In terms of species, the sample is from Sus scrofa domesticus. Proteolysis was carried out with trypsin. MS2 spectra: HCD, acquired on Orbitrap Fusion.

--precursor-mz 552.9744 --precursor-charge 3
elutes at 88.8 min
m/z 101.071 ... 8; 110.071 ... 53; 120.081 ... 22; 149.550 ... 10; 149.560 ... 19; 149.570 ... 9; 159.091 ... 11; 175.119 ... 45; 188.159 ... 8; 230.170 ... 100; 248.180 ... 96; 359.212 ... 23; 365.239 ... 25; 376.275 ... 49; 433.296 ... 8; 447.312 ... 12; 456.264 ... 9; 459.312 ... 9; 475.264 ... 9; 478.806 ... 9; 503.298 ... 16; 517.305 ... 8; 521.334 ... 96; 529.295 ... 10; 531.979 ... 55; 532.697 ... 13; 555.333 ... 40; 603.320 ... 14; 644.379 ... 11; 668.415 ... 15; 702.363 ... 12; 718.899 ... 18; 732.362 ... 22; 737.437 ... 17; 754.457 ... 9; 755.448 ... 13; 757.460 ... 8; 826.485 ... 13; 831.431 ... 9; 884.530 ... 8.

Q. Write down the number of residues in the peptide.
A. Length: 13 residues.

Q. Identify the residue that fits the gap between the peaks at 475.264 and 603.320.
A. For a gap of 128.056, the match is glutamine (Q), with residue mass 128.059.

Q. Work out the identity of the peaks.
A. 175.119: y1+ +R; 475.264: y4+ +TAQ; 603.320: y5+ +Q; 732.362: y6+ +E; 831.431: y7+ +V; 359.212: b1+ +[TMT6plex]-E; 456.264: b2+ +P; 555.333: b3+ +V; 668.415: b4+ +I; 755.448: b5+ +S; 826.485: b6+ +A; 737.437: b5-H2O+; 101.071: imm Q; 230.170: whole tag

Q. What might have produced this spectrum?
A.
* [TMT6plex]-EPVISAVEQTAQR | 99%

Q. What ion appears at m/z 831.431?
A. The ion y7+ gives the peak at m/z 831.431; it corresponds to the last 7 residues (VEQTAQR), charge 1+.

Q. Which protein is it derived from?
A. Titin (A0A8D0P1X1), residues 439 to 451 (not unique: other genes encoding it, 32).

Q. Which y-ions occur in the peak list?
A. y1, y4, y5, y6 and y7.

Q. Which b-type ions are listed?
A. b1, b2, b3, b4, b5 and b6.